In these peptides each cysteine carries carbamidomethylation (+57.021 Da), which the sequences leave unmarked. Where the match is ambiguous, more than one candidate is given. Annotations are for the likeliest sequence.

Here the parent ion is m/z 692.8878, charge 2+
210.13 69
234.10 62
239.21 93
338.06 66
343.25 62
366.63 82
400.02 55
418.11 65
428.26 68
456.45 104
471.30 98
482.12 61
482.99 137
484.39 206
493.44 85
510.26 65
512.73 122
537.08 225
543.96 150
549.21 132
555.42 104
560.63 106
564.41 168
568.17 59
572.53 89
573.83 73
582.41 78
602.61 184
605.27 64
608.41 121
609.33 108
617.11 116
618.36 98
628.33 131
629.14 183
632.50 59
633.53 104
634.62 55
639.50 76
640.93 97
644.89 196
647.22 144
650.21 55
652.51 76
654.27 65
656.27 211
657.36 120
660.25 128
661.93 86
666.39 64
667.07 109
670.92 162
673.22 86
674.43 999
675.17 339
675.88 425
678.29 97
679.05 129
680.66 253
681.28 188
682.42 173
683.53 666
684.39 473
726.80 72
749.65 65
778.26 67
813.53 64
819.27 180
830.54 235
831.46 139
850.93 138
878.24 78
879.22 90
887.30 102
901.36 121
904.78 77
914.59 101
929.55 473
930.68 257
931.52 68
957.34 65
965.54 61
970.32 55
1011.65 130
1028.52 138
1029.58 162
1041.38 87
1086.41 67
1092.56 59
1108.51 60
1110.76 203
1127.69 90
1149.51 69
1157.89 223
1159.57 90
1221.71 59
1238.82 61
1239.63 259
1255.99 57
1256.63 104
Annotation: y4 (471.30), y5 +T (572.53), y7 +EE (830.54), y8 +V (929.55), y9 +V (1028.52), y10 +E (1157.89), y11 +V (1256.63), y11²⁺ (629.14), b4 (456.45), b5 +V (555.42), b8 +EET (914.59), b9 +P (1011.65), b10 +V (1110.76), b2-H2O (210.13), b6-H2O (666.39), b10-H2O (1092.56), b11-NH3 (1221.71), a4 (428.26), parent-H2O²⁺ (683.53), y7 M+1 (831.46), y8 M+1 (930.68)
Top candidate: KVEVVEETPVQK
Conf.: 99%
Modified residues: none | Chemical formula: C61H105N15O21 | Calculated monoisotopic mass: 1383.7609 Da | Error: +0.1 ppm | Matched intensity: 26% | Protein match: AB hydrolase-1 domain-containing protein (KP509_20G060200, A0A8T2SHV1) | Order not fixed by the main ion series: Q11-K12

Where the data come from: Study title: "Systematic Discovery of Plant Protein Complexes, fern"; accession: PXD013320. The specimen is from Ceratopteris richardii. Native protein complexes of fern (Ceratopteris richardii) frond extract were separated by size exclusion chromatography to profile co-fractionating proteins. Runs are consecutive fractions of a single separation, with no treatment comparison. Conditions of this sample: run type: fraction series; material: frond extract; extract: native extract, size exclusion chromatography. The digest was prepared with trypsin. Instrument for these spectra: Orbitrap Fusion. The fragment scans are low resolution (about ±0.5 m/z).